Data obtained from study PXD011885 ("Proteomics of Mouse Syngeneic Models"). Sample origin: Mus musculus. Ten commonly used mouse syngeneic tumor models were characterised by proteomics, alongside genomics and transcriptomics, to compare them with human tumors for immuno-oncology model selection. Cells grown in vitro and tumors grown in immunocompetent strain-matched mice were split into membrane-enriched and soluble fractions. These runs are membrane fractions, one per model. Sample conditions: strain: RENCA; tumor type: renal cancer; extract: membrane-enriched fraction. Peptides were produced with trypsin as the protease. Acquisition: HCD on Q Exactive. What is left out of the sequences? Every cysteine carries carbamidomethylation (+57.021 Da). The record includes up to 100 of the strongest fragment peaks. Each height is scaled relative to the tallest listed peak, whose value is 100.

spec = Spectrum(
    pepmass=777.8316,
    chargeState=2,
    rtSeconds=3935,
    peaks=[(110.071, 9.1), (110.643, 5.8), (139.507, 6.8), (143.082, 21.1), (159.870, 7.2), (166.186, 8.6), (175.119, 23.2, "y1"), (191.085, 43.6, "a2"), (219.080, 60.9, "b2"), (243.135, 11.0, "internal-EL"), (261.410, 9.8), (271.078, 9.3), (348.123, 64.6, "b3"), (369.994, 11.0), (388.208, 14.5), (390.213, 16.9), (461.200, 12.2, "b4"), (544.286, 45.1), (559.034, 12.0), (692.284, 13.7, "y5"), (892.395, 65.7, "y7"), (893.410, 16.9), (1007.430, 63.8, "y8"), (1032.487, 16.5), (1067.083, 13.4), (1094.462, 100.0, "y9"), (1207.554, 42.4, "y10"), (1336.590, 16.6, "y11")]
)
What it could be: {"SMELSDISNENCR": 0.99}
Mods: only the fixed ones
Error: +2.3 ppm
Matched intensity: 70%
Bond coverage: 7 of 12
Source protein: Transmembrane glycoprotein NMB (Gpnmb, Q99P91)
Location: 362-374
Order not fixed by the main ion series: S1-M2, I7-S8, N9-C12